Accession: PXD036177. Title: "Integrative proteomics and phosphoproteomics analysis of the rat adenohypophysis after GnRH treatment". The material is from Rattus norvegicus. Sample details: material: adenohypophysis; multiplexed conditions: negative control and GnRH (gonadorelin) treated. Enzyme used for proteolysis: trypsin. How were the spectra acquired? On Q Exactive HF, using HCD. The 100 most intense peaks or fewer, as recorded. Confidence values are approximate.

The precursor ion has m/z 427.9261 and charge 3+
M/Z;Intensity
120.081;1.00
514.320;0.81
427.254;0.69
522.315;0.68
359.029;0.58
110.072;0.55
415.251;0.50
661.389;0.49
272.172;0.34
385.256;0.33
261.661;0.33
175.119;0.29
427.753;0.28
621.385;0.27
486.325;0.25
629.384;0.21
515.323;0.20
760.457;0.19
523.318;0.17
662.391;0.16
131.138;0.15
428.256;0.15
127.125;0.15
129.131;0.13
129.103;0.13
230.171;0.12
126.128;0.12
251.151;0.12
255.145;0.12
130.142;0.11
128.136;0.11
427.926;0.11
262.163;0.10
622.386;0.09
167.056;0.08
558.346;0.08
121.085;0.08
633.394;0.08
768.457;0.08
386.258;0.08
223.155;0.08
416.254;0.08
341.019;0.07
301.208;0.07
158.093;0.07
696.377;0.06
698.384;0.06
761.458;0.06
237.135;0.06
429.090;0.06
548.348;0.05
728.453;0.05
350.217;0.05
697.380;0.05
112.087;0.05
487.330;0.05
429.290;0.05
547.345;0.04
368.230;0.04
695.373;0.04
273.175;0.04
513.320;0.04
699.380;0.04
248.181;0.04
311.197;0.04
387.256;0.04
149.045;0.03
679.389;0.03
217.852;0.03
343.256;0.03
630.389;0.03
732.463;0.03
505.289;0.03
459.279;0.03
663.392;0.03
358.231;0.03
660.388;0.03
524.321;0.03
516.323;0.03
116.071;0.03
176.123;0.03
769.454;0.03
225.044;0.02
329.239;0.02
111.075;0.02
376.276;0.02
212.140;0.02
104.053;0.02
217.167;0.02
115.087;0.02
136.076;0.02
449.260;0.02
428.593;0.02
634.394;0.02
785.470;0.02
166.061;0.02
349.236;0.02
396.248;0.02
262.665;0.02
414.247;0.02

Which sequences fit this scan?
(tmt)-ANVFVHLPR - secure

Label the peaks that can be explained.
175.12: y1 | 272.17: y2 | 385.26: y3 | 522.32: y4 | 261.66: y4++ | 621.39: y5 | 311.20: y5++ | 768.46: y6 | 301.21: b1 | 415.25: b2 | 514.32: b3 | 661.39: b4 | 760.46: b5 | 449.26: b6++ | 158.09: y1-NH3 | 255.15: y2-NH3 | 368.23: y3-NH3 | 505.29: y4-NH3 | 387.26: a2 | 486.33: a3 | 633.39: a4 | 732.46: a5 | 427.93: prec+++ | 223.16: internal HL-CO | 237.14: internal VH | 251.15: internal HL | 350.22: internal VHL | 110.07: Imm-H | 112.09: Imm-R-NH3 | 120.08: Imm-F | 230.17: whole tag | 126.13: reporter ion | 127.13: reporter ion | 128.14: reporter ion | 129.13: reporter ion | 130.14: reporter ion | 131.14: reporter ion | 111.08: Imm-H isotope | 121.09: Imm-F isotope | 176.12: y1 isotope | 262.16: y4++ isotope | 262.67: y4++ 2nd isotope | 273.18: y2 isotope | 386.26: y3 isotope | 416.25: b2 isotope | 487.33: a3 isotope | 515.32: b3 isotope | 516.32: b3 2nd isotope | 523.32: y4 isotope | 524.32: y4 2nd isotope | 622.39: y5 isotope | 634.39: a4 isotope | 662.39: b4 isotope | 663.39: b4 2nd isotope | 761.46: b5 isotope | 769.45: y6 isotope